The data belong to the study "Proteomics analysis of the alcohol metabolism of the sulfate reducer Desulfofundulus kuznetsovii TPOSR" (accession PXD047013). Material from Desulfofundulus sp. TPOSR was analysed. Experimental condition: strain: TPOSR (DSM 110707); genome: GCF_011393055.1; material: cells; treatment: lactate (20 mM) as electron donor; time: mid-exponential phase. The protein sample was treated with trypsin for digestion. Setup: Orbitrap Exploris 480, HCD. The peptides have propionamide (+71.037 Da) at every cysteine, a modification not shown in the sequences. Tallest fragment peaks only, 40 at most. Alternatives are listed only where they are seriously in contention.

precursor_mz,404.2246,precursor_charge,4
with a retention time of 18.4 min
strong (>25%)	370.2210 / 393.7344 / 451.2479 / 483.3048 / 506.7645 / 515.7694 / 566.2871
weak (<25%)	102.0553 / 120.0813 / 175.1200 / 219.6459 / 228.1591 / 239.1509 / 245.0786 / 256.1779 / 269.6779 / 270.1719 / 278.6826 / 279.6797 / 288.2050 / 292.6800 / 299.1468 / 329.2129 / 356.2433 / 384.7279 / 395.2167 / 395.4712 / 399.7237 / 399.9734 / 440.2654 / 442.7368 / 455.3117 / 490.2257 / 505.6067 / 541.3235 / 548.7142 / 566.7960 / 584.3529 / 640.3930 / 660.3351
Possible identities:
* VRNLTEDEVNRLR: 99%
Modified residues: none
Molecular formula: C66H116N24O23
Monoisotopic mass: 1612.8645 Da
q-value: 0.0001
Stretches of unproven order: N10-R11
Ion assignments: imm E at 102.0553 | y1+ at 175.1200 | b2-NH3+ at 239.1509 | internal ED at 245.0786 | b2+ at 256.1779 | y4++ at 279.6797 | y2+ at 288.2050 | b5++ at 292.6800 | y5++ at 329.2129 | b3+ at 370.2210 | y6-H2O++ at 384.7279 | y6++ at 393.7344 | precursor-H2O++++ at 399.7237 | precursor-NH3++++ at 399.9734 | y7-NH3++ at 442.7368 | y7++ at 451.2479 | a4+ at 455.3117 | b4+ at 483.3048 | y12+++ at 505.6067 | y8-H2O++ at 506.7645 | y8++ at 515.7694 | y4-NH3+ at 541.3235 | y9++ at 566.2871 | b5+ at 584.3529 | y5-NH3+ at 640.3930